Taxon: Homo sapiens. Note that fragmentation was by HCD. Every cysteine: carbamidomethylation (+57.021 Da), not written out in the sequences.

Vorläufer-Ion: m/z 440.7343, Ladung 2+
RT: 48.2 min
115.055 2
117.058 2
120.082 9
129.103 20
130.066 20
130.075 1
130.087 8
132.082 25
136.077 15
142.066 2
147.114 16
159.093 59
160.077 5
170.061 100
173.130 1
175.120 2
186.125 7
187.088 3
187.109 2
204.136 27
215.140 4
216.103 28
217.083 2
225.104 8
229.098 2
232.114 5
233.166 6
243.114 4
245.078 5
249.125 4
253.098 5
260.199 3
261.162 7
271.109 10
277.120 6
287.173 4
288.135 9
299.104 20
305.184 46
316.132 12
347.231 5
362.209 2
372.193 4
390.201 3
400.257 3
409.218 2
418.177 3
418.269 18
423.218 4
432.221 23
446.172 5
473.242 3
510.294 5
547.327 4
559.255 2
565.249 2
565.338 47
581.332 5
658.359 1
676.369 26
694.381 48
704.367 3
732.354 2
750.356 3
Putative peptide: WEFLTGK
Probability: 0.99
Other contenders: none in contention
Molecular formula: C43H61N9O11 | Observed mass: 879.454 Da | Residues the ladder does not order: none
Interpreted peaks: Imm-F (120.082); y1-H2O+ (129.103); y1-NH3+ (130.087); y1+ (147.114); Imm-W (159.093); y2-H2O+ (186.125); y2-NH3+ (187.109); y2+ (204.136); int LT (215.140); int FL-CO (233.166); int EF-CO (249.125); int FL (261.162); int EF (277.120); y3-H2O+ (287.173); a2+ (288.135); y3+ (305.184); b2+ (316.132); int FLT (362.209); y4-H2O+ (400.257); y4+ (418.269); prec-NH3++ (432.221); y5-H2O+ (547.327); y5+ (565.338); y6-H2O+ (676.369); y6+ (694.381)